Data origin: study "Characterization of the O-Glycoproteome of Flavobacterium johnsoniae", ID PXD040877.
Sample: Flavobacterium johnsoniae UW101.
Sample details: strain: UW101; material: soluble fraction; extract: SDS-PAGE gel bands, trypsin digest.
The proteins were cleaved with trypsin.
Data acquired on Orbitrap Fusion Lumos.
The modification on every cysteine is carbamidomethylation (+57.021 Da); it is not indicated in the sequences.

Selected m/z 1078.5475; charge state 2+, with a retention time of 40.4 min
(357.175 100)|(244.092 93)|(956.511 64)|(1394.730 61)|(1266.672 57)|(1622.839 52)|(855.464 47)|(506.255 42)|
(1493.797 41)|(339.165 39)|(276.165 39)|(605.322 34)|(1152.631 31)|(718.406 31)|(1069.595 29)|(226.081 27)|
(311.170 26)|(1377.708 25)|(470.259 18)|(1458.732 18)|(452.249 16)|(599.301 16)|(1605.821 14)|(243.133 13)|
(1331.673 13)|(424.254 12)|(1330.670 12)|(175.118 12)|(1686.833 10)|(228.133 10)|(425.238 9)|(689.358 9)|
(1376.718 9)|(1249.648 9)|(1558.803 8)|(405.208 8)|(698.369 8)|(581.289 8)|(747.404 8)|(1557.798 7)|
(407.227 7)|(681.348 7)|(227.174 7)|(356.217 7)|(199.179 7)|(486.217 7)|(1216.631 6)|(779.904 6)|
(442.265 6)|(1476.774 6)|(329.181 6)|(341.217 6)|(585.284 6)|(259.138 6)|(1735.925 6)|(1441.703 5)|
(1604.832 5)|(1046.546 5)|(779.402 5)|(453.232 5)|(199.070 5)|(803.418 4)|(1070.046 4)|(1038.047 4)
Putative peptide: ENLIEVQNM[+15.9949]ITHLVTETR, firm
Modified residues: oxidation on M9
Molecular formula: C91H154N26O32S
Calculated monoisotopic mass: 2155.0943 Da
Bond coverage: 16 of 17
Protein's organism: Flavobacterium johnsoniae
Order taken from the database: E1-N2
Ion assignments: y1+ (175.118), y2+ (276.165), y3+ (405.208), y4+ (506.255), y5+ (605.322), y6+ (718.406), y7+ (855.464), y8+ (956.511), y9+ (1069.595), y10+ (1216.631), y11+ (1330.670), y12+ (1458.732), y13+ (1557.798), y13++ (779.402), y14+ (1686.833), b2+ (244.092), b3+ (357.175), b4+ (470.259), b5+ (599.301), b6+ (698.369), y2-NH3+ (259.138), y10-CH4SO+ (1152.631), y11-CH4SO+ (1266.672), y12-CH4SO+ (1394.730), y12-NH3+ (1441.703), y13-CH4SO+ (1493.797), y13-CH4SO++ (747.404), y14-CH4SO+ (1622.839), y15-CH4SO+ (1735.925), b2-H2O+ (226.081), b3-H2O+ (339.165), b4-H2O+ (452.249), b4-NH3+ (453.232), b5-H2O+ (581.289), b6-NH3+ (681.348), a3+ (329.181), a4+ (442.265), p-CH4SO++ (1046.546), internal LI-CO (199.179), internal LI (227.174), internal NL (228.133), internal IE (243.133), internal NLI (341.217), internal LIE (356.217), y13++ isotope (779.904), y11+ isotope (1331.673), y13+ isotope (1558.803)